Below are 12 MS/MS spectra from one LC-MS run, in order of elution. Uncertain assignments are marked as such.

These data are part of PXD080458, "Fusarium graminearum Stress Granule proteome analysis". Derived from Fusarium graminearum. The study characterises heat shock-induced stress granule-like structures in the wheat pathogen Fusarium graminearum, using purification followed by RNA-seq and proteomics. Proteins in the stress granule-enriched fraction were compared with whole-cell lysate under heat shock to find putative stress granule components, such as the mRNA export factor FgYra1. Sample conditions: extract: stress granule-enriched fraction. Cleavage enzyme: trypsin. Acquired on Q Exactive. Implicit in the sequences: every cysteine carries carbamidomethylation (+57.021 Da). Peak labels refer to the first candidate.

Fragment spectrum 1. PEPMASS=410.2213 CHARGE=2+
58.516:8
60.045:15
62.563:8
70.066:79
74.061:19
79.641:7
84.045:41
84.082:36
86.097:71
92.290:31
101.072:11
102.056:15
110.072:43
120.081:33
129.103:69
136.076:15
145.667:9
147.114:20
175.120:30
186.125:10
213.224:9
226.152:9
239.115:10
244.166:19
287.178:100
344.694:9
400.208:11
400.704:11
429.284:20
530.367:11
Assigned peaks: no assignments
Matches: unidentified

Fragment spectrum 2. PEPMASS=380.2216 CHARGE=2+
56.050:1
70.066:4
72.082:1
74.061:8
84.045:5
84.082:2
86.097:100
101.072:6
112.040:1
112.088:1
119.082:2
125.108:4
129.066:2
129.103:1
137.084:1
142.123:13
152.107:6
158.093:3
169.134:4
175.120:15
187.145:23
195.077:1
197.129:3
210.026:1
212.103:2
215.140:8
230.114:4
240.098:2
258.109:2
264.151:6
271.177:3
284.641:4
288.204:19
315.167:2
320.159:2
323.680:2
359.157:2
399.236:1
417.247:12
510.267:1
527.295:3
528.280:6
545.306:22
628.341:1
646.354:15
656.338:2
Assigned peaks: no assignments
Matches: unknown

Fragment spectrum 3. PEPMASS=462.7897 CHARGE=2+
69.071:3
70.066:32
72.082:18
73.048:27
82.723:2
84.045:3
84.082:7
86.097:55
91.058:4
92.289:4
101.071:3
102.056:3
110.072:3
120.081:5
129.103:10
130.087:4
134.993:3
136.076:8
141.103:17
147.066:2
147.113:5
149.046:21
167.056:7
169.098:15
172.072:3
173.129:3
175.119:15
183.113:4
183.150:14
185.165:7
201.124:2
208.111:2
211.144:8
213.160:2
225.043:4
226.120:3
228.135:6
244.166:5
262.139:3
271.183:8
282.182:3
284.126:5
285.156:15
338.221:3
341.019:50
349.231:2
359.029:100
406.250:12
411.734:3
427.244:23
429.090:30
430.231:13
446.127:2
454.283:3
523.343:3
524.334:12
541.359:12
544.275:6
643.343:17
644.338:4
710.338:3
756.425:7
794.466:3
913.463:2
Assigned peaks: 175.119: y1 | 541.359: y4 | 271.183: y4^2+ | 349.231: y6^2+ | 406.250: y7^2+ | 228.135: b2 | 285.156: b3 | 524.334: y4-17 | 794.466: y7-17 | 454.283: precursor-17^2+ | 70.066: Imm-P | 72.082: Imm-V | 86.097: Imm-L/I
Matches:
1. INGVPLRR (70%)
Apparently also in the isolation window: APIVNPADK (2+, m/z 462.76): 147.113: y1 | 169.098: b2 | 262.139: y2 | 282.182: b3 | 430.231: y4 | 544.275: y5 | 643.343: y6 | 756.425: y7

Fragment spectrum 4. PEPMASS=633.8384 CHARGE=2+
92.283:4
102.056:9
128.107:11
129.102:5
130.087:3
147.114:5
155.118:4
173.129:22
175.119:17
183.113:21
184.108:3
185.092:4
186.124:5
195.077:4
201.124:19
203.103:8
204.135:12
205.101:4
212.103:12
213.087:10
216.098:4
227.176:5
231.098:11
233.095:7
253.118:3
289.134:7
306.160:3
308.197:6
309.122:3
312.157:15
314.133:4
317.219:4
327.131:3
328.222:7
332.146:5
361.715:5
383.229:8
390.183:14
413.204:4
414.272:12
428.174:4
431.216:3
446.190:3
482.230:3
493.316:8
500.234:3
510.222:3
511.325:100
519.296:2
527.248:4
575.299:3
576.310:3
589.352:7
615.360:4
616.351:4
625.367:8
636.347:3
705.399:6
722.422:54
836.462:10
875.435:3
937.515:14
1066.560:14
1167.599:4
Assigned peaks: no assignments
Matches: not identified

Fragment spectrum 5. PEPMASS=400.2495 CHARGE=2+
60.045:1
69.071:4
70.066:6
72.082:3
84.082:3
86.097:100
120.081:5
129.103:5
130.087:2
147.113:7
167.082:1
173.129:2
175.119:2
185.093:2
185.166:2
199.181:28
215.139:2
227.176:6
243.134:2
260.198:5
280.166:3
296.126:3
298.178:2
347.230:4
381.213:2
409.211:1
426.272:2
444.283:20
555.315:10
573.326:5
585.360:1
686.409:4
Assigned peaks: 147.113: y1 | 260.198: y2 | 573.326: y5 | 686.409: y6 | 227.176: b2 | 129.103: y1-18 | 130.087: y1-17 | 555.315: y5-18 | 199.181: a2 | 167.082: int SP-18 | 185.093: int SP | 215.139: int EI-28 | 243.134: int EI | 280.166: int ISP-18 | 298.178: int ISP | 60.045: Imm-S | 70.066: Imm-P | 84.082: Imm-K-17 | 86.097: Imm-L/I
Matches:
1. LISPEIK (65%)

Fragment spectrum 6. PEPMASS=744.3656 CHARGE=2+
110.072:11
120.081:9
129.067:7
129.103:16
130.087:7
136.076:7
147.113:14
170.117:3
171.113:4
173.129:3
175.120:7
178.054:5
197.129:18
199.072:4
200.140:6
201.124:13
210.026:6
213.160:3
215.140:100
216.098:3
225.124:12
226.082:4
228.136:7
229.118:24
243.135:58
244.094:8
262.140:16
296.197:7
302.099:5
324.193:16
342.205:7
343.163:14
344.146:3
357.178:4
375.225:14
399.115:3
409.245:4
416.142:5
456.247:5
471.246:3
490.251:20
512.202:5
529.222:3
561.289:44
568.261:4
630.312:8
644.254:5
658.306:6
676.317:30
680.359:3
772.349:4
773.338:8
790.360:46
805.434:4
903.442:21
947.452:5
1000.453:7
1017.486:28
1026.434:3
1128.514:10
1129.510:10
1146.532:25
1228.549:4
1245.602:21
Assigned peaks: no assignments
Matches: unknown
Some peaks fit a peptide that may have been co-isolated: EIVENLNNADLDK (2+, m/z 743.87): 147.113: y1 | 243.135: b2 | 262.140: y2 | 342.205: b3 | 375.225: y3 | 471.246: b4 | 490.251: y4 | 561.289: y5

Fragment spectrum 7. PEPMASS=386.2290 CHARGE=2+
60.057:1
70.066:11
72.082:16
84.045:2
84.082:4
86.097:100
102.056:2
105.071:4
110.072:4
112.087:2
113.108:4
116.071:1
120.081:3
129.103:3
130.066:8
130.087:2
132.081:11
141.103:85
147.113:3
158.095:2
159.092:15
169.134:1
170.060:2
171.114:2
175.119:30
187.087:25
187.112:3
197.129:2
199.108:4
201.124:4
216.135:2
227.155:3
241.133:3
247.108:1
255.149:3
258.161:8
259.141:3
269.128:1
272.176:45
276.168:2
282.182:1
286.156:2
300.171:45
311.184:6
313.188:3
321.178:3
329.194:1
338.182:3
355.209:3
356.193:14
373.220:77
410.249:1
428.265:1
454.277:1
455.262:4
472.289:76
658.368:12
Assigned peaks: no assignments
Matches: unassigned

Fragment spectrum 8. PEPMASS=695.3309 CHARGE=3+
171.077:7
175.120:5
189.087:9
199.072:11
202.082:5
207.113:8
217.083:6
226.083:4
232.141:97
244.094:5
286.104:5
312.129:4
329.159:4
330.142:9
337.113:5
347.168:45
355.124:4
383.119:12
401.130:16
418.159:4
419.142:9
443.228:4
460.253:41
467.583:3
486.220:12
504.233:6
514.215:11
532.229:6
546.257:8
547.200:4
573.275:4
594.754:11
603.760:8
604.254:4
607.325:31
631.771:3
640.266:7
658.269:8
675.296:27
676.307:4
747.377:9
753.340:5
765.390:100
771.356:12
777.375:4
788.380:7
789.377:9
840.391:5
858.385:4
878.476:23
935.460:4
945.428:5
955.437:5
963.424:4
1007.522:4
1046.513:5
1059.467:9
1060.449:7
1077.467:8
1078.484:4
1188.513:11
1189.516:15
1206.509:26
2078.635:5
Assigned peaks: no assignments
Matches: not identified

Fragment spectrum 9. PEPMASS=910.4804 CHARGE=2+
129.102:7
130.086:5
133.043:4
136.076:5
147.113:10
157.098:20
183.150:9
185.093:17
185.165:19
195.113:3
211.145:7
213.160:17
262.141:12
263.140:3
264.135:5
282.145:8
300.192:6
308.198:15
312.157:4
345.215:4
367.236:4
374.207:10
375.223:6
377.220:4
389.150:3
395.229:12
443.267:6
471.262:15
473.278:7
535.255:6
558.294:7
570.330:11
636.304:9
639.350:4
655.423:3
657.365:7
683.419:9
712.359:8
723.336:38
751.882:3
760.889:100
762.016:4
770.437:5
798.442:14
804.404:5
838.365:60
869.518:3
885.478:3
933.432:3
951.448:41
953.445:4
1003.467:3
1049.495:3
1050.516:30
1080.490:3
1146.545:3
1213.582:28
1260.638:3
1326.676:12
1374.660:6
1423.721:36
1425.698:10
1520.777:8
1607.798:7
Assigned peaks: no assignments
Matches: unidentified

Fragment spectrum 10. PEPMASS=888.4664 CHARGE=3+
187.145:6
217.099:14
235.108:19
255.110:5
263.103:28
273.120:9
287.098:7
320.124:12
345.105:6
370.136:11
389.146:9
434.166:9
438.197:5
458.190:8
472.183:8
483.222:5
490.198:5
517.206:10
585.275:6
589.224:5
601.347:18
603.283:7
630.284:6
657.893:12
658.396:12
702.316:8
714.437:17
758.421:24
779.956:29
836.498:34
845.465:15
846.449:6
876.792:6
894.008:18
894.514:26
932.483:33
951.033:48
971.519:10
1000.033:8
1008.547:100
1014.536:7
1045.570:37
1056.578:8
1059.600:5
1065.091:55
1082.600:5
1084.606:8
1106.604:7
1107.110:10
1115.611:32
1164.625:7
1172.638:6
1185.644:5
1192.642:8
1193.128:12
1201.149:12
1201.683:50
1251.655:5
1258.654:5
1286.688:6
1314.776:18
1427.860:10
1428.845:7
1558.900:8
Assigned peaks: no assignments
Matches: none found

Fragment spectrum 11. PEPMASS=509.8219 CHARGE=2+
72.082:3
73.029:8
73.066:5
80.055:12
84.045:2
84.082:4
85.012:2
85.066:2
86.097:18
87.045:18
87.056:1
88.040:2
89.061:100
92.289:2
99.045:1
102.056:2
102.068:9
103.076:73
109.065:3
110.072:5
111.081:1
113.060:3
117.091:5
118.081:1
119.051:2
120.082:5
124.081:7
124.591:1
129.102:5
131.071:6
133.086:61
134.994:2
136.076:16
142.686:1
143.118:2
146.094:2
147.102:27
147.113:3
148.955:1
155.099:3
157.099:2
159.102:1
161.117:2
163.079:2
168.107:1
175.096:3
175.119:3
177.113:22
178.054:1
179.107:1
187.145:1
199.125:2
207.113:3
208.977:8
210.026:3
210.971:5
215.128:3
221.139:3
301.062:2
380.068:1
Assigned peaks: no assignments
Matches: unidentified

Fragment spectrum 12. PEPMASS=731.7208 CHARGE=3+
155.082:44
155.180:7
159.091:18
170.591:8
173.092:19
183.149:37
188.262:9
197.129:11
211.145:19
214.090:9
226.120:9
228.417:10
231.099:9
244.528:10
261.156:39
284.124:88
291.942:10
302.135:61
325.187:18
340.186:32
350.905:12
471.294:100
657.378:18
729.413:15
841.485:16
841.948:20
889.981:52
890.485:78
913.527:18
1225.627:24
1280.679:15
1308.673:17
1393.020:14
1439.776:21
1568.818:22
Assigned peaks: no assignments
Matches: none found